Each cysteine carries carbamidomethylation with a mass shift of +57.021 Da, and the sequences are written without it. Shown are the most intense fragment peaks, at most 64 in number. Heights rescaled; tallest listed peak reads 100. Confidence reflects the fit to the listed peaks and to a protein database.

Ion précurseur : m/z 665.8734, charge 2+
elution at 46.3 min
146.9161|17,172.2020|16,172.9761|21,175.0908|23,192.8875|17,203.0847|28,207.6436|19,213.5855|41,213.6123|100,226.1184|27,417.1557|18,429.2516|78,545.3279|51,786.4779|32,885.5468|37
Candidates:
  MAGSVVGLAPSTLK (fairly confident, 90%)
Calculated monoisotopic mass: 1329.7326 Da
Share of listed intensity explained: 33%
Bonds covered: 4 of 13
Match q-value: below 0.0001
Source protein: Probable diacyglycerol O-acyltransferase tgs2 (tgs2, P9WKC7)
Protein's organism: Mycobacterium tuberculosis
Order not shown by the fragments: M1-A2, G3-V5, G7-A9, P10-K14
Explained peaks: 175.0908 [a2], 203.0847 [b2], 545.3279 [y5], 786.4779 [y8], 885.5468 [y9]

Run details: Taxon: Mycobacterium tuberculosis. Conditions of this sample: material: cells; medium: Middlebrook 7H9 with OADC; extract: whole-cell lysate, in-gel trypsin digest. Cleavage enzyme: trypsin. These spectra were measured on Q Exactive.